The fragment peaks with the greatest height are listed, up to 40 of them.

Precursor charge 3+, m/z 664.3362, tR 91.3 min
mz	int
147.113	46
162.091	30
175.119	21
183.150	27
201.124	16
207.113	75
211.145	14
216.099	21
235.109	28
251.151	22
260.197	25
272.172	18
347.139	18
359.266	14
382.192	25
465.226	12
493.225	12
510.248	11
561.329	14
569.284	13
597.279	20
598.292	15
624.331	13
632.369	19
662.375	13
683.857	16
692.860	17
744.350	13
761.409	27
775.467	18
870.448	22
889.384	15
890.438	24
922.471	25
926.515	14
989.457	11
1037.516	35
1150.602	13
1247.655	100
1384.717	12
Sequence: FSQMLHPIFEEASDVIK (99%)
Chemical formula: C91H139N21O27S | Calculated monoisotopic mass: 1989.9870 Da | Mass error: -0.1 ppm | Intensity explained: 75% | Cleavages seen: 13 of 16 | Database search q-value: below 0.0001 | Protein's organism: Homo sapiens
Annotation: [(147.113, "y1 +K"), (260.197, "y2 +I"), (359.266, "y3 +V"), (561.329, "y5 +SD"), (632.369, "y6 +A"), (761.409, "y7 +E"), (890.438, "y8 +E"), (1037.516, "y9 +F"), (1150.602, "y10 +I"), (1247.655, "y11 +P"), (624.331, "y11^2"), (1384.717, "y12 +H"), (692.860, "y12^2"), (922.471, "y16^2"), (235.109, "b2 +FS"), (744.350, "b6"), (683.857, "y12-18^2"), (870.448, "y15-17^2"), (207.113, "a2"), (183.150, "internal-PI-28"), (211.145, "internal-PI"), (216.099, "internal-SQ"), (251.151, "internal-LH"), (347.139, "internal-SQM"), (382.192, "internal-MLH"), (510.248, "internal-QMLH")]

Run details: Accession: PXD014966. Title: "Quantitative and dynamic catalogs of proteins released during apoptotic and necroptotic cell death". The sample under study is from Homo sapiens. Sample details: time: 3 h; method: label-free. enzyme=trypsin. The technique used to fragment the peptides was HCD.